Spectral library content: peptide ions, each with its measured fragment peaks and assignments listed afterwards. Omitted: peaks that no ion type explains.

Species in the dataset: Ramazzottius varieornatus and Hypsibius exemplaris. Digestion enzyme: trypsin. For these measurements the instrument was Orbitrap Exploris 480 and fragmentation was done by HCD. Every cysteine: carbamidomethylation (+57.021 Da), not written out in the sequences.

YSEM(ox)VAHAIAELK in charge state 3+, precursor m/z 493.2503
951.56;26% [y9],
852.49;60% [y8],
781.46;61% [y7],
657.84;69% [y12^2+],
644.40;46% [y6],
625.84;56% [y12-64^2+],
614.33;24% [y11^2+],
605.32;20% [y11-18^2+],
549.80;37% [y10^2+],
460.28;27% [y4],
391.23;26% [y7^2+],
364.12;20% [internal SEM(ox)],
322.19;18% [internal HAI],
260.20;100% [y2],
251.10;28% [b2],
233.09;21% [b2-18],
223.11;82% [a2],
217.08;21% [internal SE]
ID confidence: very high

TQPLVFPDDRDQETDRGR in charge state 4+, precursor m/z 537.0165
909.94;15% [y15^2+],
901.43;17% [y15-17^2+],
900.93;10% [y15-18^2+],
853.40;29% [y14^2+],
844.39;30% [y7-17],
803.86;28% [y13^2+],
795.36;29% [y13-17^2+],
794.86;15% [y13-18^2+],
730.33;34% [y12^2+],
721.82;29% [y12-17^2+],
721.32;19% [y12-18^2+],
639.31;100% [y16^3+],
624.29;18% [y10^2+],
615.28;11% [y10-18^2+],
606.96;35% [y15^3+],
569.27;42% [y14^3+],
566.78;9% [y9^2+],
487.22;21% [y12^3+],
479.99;13% [y16^4+ 13C],
479.74;16% [y16^4+],
431.21;19% [y7^2+],
416.53;41% [y10^3+],
388.24;12% [y3],
310.21;30% [internal PLV],
302.66;9% [y5^2+],
230.11;71% [b2],
211.14;85% [internal PL],
202.12;9% [a2],
194.62;13% [y3^2+],
183.15;99% [internal PL-28]
ID confidence: high

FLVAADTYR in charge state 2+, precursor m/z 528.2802
908.48;10% [y8],
795.40;100% [y7],
778.38;2% [y7-17],
696.33;74% [y6],
679.31;2% [y6-17],
625.29;28% [y5],
554.26;8% [y4],
537.23;2% [y4-17],
439.23;20% [y3],
422.20;1% [y3-17],
360.23;7% [b3],
359.16;1% [internal AADT],
357.17;1% [internal VAAD],
338.18;2% [y2],
321.16;2% [y2-17],
284.19;2% [internal LVA],
261.16;50% [b2],
233.16;81% [a2],
213.16;3% [internal LV],
185.16;5% [internal LV-28],
175.12;8% [y1],
171.11;5% [internal VA],
143.12;6% [internal VA-28],
136.07;1% [immonium Y],
120.08;58% [immonium F]
ID confidence: very high

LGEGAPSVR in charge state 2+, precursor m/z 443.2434
772.40;100% [y8],
754.38;7% [y8-18],
715.37;32% [y7],
586.33;61% [y6],
529.31;9% [y5],
458.27;68% [y4],
441.24;10% [y4-17],
377.70;3% [y8-18^2+],
361.22;6% [y3],
315.13;6% [internal GEGA],
300.16;4% [b3],
244.09;9% [internal GEG],
229.64;24% [y4^2+],
187.07;14% [internal GE],
175.12;10% [y1],
171.11;31% [b2],
159.08;3% [internal GE-28],
143.12;11% [a2],
102.05;20% [immonium E]
ID confidence: very high

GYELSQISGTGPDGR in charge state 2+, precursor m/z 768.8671
1187.60;25% [y12],
1074.51;77% [y11],
987.48;38% [y10],
859.43;37% [y9],
746.34;100% [y8],
659.31;26% [y7],
501.24;14% [y5],
350.13;40% [b3],
232.14;30% [y2],
221.09;36% [b2],
193.10;55% [a2]
ID confidence: very high